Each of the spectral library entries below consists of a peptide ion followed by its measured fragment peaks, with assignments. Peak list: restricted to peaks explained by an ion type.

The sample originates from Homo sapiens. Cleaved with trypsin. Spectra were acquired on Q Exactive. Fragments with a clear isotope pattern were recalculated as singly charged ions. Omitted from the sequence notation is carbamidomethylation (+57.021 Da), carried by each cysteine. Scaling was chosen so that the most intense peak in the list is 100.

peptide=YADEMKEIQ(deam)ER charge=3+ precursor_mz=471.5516
187.0716:22 = internal AD
207.1129:36 = a2
215.1398:2 = internal EI-CO
217.0817:17 = internal DE-CO
235.1076:6 = b2
241.0821:3 = internal Q(deam)E-H2O
243.1342:3 = internal EI
245.0764:22 = internal DE
259.0934:3 = internal Q(deam)E
260.1429:8 = internal MK
287.1352:4 = y2-NH3
298.1030:2 = internal ADE-H2O
304.1616:46 = y2
316.1141:21 = internal ADE
350.1342:3 = b3
371.2270:1 = internal KEI
372.1748:3 = internal EIQ(deam)
376.1181:2 = internal DEM
389.1842:3 = internal EMK
415.1921:4 = y3-H2O
416.1807:2 = y3-NH3
433.2050:23 = y3
529.2603:1 = y4-NH3
532.2603:2 = y8++
546.2886:55 = y4
657.3195:16 = y5-H2O
675.3314:100 = y5
786.3998:11 = y6-NH3
803.4265:88 = y6
934.4661:40 = y7
1045.4951:11 = y8-H2O
1063.5095:7 = y8
1178.5387:8 = y9
1249.5743:11 = y10
How sure: 99%

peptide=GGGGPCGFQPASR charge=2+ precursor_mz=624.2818
201.0981:6 = a4
212.1020:2 = internal GGP
229.0937:4 = b4
230.0966:6 = internal PC-CO
258.0911:11 = internal PC
262.1512:6 = y2
315.1125:7 = internal GPC
333.1898:3 = y3
413.2140:13 = y4-NH3
430.2414:92 = y4
510.2401:11 = y9++
540.2894:5 = y5-H2O
541.2708:3 = y5-NH3
558.3042:21 = y5
590.2432:3 = internal PCGFQ
705.3665:13 = y6
762.3904:100 = y7
922.4200:39 = y8
1019.4748:16 = y9
How sure: 99%